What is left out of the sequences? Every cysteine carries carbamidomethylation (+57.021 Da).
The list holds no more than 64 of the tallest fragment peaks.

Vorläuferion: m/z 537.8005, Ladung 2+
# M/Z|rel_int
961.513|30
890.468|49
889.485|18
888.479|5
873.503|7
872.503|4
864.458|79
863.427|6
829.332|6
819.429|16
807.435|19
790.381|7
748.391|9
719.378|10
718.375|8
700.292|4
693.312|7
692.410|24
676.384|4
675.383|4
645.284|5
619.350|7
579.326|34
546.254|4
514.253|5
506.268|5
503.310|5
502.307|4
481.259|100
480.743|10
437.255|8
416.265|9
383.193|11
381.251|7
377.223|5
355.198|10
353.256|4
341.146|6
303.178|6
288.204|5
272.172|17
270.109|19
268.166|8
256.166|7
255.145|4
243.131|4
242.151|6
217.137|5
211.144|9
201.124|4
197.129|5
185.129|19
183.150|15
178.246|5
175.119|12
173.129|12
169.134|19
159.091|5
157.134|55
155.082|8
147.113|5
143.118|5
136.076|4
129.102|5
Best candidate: LPGDIYIQR (high)
Formula: C49H79N13O14; Calculated monoisotopic mass: 1073.5869 Da; Mass error: -0.5 ppm; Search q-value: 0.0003; Protein match: DUF2905 domain-containing protein (Moth_1699, Q2RHT8); Measured neutral mass: 1073.586 Da
Assigned peaks: Imm-Y 136.076; internal PG 155.082; y1 175.119; a2 183.150; b2 211.144; internal IQ 242.151; b3 268.166; internal PGD 270.109; y2 303.178; a4 355.198; b4 383.193; y3 416.265; y8++ 481.259; internal PGDIY 546.254; y4 579.326; y5-NH3 675.383; y5 692.410; y6 807.435; y7 864.458; y8 961.513

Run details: Organism of origin: Moorella thermoacetica ATCC 39073. Proteolysis: trypsin. Fragmentation by HCD; spectra measured on Orbitrap Fusion Lumos.